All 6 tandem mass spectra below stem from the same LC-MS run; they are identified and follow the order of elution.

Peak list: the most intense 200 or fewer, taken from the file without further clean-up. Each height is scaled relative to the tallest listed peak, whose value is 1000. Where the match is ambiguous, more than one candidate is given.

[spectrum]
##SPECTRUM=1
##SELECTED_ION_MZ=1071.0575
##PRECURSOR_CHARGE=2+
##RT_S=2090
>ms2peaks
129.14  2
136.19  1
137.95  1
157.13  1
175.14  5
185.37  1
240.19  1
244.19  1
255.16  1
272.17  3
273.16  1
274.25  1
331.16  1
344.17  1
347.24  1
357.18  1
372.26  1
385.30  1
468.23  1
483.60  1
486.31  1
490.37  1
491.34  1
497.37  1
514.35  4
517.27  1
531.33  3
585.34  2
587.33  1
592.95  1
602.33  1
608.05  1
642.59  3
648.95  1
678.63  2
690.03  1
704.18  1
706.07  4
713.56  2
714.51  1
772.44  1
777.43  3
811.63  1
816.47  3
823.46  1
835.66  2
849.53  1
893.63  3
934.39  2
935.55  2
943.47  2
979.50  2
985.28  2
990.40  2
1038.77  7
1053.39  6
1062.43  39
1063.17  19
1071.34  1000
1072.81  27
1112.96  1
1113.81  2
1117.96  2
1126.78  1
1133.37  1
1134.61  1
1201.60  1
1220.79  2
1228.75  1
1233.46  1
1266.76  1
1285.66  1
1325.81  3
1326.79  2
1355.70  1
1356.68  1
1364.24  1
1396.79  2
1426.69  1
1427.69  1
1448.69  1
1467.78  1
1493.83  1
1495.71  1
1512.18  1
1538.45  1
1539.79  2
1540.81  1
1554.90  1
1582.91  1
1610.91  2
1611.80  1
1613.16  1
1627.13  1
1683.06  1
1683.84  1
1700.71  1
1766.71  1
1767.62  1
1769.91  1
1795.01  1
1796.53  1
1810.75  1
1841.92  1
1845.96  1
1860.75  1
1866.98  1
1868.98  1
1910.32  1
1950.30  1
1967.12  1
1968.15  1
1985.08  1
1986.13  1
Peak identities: y(1) +R = 175.14, y(3) +AT = 347.24, y(5) +PS = 531.33, y(6) +A = 602.33, y(14) = 1228.75, y(15) +P = 1325.81, y(16) +A = 1396.79, y(17) +A = 1467.78, y(20) +GAS = 1683.06, y(24) = 1985.08, b(2) +RS = 244.19, b(4) +GA = 372.26, b(7) +SGA = 587.33, b(10) +SAA = 816.47, b(17) = 1355.70, b(19) +AL = 1539.79, b(20) +A = 1610.91, b(22) +PS = 1795.01, y(1)-H2O = 157.13, y(5)-NH3 = 514.35, y(6)-NH3 = 585.34, b(16)-H2O = 1266.76, a(1) = 129.14, a(4) = 344.17, p-H2O++ = 1062.43, y(15) iso1 = 1326.79, b(19) iso1 = 1540.81, b(20) iso1 = 1611.80, y(24) iso1 = 1986.13
Top hit: RSGASGASAAPAASAAAALAPSATR
Confidence in the match: 99%
Explained intensity: 7%
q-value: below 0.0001
Species: Homo sapiens
Order not fixed by the main ion series: G3-A4, G6-A7, A12-A17, A18-L19, P21-S22, A23-T24

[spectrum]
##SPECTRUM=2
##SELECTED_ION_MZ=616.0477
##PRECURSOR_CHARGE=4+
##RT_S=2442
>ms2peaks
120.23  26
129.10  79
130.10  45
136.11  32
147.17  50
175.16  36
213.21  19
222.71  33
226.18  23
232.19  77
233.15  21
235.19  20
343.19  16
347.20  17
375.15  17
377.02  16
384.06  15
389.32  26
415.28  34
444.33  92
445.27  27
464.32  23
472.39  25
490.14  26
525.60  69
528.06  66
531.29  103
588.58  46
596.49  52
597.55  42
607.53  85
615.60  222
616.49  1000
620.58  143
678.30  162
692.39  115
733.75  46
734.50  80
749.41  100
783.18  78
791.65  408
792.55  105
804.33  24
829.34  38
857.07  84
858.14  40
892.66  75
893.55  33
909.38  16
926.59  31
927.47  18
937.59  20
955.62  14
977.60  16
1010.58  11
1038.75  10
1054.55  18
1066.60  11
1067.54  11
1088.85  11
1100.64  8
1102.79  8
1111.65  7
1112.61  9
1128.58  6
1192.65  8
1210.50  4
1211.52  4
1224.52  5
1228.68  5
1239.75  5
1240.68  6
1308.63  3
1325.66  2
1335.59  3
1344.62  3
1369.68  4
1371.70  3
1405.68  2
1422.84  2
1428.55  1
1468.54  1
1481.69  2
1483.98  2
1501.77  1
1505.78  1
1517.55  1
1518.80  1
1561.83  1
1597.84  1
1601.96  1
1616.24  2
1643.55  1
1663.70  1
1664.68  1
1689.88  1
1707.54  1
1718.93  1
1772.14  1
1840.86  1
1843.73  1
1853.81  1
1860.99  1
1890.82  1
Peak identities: y(1) +R = 175.16, y(2) +G = 232.19, y(3) +D = 347.20, y(4) +P = 444.33, y(4)++ = 222.71, y(5) +S = 531.29, y(6) +F = 678.30, y(7) +A = 749.41, y(7)++ = 375.15, b(2) +IV = 213.21, b(8) = 926.59, b(9) +Q = 1054.55, b(11)++ +GQ = 620.58, b(13)++ +IN = 733.75, b(14)++ +D = 791.65, b(15)++ +M = 857.07, b(16)++ +A = 892.66, y(9)-H2O = 977.60, y(19)-H2O+++ = 692.39, imm F = 120.23, y(4) iso1 = 445.27, b(8) iso1 = 927.47
Top hit: IVREFSGHQGQINDMAFSPDGR
Confidence in the match: 99%
Explained intensity: 39%
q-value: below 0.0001
Species: Homo sapiens
Order not fixed by the main ion series: I1-V2, R3-H8, G10-Q11, I12-N13

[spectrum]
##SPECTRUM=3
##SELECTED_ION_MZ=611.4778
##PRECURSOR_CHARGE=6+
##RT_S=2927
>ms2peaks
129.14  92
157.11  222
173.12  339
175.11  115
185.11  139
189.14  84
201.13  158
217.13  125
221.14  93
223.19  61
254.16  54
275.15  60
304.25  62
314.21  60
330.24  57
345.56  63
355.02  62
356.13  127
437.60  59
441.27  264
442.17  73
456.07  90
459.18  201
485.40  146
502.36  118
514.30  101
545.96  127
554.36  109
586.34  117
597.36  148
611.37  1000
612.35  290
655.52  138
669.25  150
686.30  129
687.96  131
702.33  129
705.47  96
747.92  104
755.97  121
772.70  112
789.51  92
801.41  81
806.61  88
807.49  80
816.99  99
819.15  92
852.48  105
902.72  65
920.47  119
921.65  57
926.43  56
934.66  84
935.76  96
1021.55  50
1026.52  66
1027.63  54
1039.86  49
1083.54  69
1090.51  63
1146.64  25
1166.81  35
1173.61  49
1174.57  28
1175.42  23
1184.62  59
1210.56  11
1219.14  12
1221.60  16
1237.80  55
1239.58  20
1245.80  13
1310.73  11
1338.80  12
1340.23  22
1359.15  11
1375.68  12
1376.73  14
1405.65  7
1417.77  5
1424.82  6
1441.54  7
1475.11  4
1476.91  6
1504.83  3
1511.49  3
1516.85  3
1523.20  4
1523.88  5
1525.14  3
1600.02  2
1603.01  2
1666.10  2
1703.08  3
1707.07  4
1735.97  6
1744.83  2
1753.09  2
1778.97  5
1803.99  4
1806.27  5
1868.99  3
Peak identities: y(1) +R = 175.11, y(2) +E = 304.25, y(3) +H = 441.27, y(3)++ = 221.14, y(4) +L = 554.36, y(5) +T = 655.52, y(10) = 1090.51, y(10)++ = 545.96, y(11) +F = 1237.80, y(12)++ +H = 687.96, y(16)++ = 934.66, y(17)+++ +H = 669.25, y(19)+++ +VH = 747.92, y(21)+++ +TI = 819.15, y(22)+++ +V = 852.48, b(2) +SP = 185.11, b(4)++ +SE = 201.13, b(5) +L = 514.30, b(12) = 1310.73, y(21)-H2O++ = 1219.14, b(3)-H2O = 254.16, b(13)-H2O = 1405.65, a(2) or y(1)-H2O = 157.11, y(24)+++ or b(25)+++ = 935.76, y(3) iso1 = 442.17
Top hit: SPSELFAQHIVTIVHHVKEHHFGSSGM[Oxidation]TLHER
Confidence in the match: 99%
Explained intensity: 32%
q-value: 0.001
Species: Homo sapiens
Order not fixed by the main ion series: S1-P2, S3-E4, F6-I10, V14-H15, V17-H20, G23-M27

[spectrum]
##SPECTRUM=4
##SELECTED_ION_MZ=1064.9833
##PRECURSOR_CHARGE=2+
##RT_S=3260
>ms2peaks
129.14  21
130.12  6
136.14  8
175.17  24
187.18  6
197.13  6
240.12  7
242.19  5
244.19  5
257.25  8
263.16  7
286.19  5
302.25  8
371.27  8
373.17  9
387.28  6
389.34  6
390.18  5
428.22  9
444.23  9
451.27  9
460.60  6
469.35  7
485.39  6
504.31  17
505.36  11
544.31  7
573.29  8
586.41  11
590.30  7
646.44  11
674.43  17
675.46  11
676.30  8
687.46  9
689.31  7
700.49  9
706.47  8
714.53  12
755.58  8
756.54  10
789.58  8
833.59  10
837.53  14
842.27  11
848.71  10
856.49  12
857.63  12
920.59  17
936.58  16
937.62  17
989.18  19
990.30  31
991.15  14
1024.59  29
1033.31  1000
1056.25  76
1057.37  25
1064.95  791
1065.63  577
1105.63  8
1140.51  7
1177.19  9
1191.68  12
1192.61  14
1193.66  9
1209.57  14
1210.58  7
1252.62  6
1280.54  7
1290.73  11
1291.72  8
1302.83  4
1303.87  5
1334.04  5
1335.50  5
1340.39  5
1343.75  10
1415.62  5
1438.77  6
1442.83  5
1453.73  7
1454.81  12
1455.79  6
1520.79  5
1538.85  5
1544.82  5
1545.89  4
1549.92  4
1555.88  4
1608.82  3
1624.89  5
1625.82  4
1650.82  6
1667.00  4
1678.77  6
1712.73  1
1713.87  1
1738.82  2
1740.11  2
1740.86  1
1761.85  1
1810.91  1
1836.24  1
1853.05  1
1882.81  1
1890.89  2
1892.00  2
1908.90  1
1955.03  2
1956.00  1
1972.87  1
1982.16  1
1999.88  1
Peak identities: y(1) +R = 175.17, p-H2O++ = 1056.25
Top hit: MGLAMGGGGGASFDRAIEM[Oxidation]ER
Confidence in the match: 90%
Explained intensity: 3%
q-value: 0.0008
Species: Homo sapiens
Order not fixed by the main ion series: M1-E20

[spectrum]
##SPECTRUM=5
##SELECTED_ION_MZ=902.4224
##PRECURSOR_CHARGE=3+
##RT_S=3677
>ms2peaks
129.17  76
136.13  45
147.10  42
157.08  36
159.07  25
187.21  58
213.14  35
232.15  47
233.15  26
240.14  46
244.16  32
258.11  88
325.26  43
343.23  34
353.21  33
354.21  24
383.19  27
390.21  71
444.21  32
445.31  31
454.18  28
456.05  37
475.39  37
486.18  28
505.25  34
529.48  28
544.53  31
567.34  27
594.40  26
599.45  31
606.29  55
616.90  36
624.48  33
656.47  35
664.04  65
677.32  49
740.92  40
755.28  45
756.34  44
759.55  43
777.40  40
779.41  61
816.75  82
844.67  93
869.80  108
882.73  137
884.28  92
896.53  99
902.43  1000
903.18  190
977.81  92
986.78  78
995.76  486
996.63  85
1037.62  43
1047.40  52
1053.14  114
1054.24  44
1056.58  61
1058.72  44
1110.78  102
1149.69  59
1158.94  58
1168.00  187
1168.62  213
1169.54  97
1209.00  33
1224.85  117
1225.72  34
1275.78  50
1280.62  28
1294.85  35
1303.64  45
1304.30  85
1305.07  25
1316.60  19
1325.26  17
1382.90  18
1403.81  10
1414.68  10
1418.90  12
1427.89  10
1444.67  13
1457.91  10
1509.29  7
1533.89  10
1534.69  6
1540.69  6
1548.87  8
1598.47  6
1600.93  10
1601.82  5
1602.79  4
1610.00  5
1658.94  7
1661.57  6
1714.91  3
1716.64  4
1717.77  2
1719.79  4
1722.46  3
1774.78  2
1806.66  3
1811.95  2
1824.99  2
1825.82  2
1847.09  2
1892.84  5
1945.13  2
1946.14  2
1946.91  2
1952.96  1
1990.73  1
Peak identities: y(1) +K = 147.10, y(3) +NE = 390.21, y(4) +D = 505.25, y(5) +T = 606.29, y(6) +A = 677.32, y(9) +ESY = 1056.58, y(11) +FL = 1316.60, y(12) +K = 1444.67, y(14)++ +YR = 882.73, y(15) +E = 1892.84, y(16)++ +P = 995.76, y(16)+++ = 664.04, y(17)++ +D = 1053.14, y(18)++ +D = 1110.78, y(18)+++ = 740.92, y(19)++ +D = 1168.00, y(19)+++ = 779.41, y(20)++ +I = 1224.85, y(22)++ +GT = 1303.64, y(22)+++ = 869.80, b(2) +VG = 157.08, b(3) +T = 258.11, b(5) +ID = 486.18, y(16)-H2O++ = 986.78, b(3)-H2O = 240.14, b(4)-H2O = 353.21, b(20)-H2O++ = 1149.69, a(4) = 343.23, b(14)-H2O++ or y(20)+++ = 816.75, p-H2O+++ = 896.53, imm Y = 136.13
Top hit: VGTIDDDPEYRKFLESYATDNEK
Confidence in the match: 99%
Explained intensity: 41%
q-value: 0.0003
Species: Homo sapiens
Order not fixed by the main ion series: Y10-R11, F13-L14, E15-Y17, N21-E22

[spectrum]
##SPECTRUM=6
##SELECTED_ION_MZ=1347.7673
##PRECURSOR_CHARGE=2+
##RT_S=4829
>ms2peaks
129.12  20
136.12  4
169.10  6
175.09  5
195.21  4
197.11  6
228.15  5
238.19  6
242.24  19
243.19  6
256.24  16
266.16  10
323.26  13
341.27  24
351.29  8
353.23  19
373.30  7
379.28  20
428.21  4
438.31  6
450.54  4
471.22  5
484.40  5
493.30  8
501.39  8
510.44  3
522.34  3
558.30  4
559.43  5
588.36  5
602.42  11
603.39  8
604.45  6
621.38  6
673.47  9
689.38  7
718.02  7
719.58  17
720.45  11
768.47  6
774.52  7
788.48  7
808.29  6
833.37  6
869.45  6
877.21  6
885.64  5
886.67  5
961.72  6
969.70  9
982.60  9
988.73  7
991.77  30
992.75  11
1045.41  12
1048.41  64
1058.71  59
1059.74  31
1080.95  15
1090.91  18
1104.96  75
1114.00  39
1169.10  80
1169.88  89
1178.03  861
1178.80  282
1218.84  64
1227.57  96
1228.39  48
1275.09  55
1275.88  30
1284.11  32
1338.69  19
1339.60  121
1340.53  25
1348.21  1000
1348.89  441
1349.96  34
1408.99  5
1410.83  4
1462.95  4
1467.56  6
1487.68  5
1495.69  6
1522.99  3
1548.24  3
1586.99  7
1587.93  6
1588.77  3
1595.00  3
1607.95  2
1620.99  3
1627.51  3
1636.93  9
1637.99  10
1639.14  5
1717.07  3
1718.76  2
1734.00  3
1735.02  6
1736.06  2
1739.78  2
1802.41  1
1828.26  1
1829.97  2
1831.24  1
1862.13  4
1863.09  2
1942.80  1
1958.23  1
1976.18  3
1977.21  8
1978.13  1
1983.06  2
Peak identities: y(9) = 1058.71, y(21)++ = 1178.03, y(22)++ +V = 1227.57, b(3) +LKV = 341.27, b(23)++ = 1275.09, y(1)-H2O = 129.12, b(10)-H2O = 1090.91, p-H2O++ = 1338.69, p-NH3++ = 1339.60, y(9) iso1 = 1059.74
Top hit: LKVPPAINQFTQALDRQTATQLLK
Confidence in the match: 90%
Explained intensity: 31%
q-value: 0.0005
Species: Homo sapiens
Order not fixed by the main ion series: L1-K2, P4-D15, R16-L23

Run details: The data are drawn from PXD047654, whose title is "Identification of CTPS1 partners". Source species: Homo sapiens. The study asks which proteins associate with the CTP synthetase CTPS1. GFP-tagged CTPS1 or GFP alone was stably expressed in CTPS1-knockout HEK293T cells and pulled down with anti-GFP beads for interactor identification by LC-MS/MS, with four independent samples per bait. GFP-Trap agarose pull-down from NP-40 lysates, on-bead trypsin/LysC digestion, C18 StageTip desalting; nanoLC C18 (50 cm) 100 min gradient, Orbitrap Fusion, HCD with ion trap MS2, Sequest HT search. Sample conditions: strain: HEK293T; material: cells; extract: GFP-Trap immunoprecipitate, on-bead tryptic digest. The enzyme used for digestion was trypsin. Mass spectrometer: Orbitrap Fusion. Fragmentation method: HCD. The fragment scans are low resolution (about ±0.5 m/z).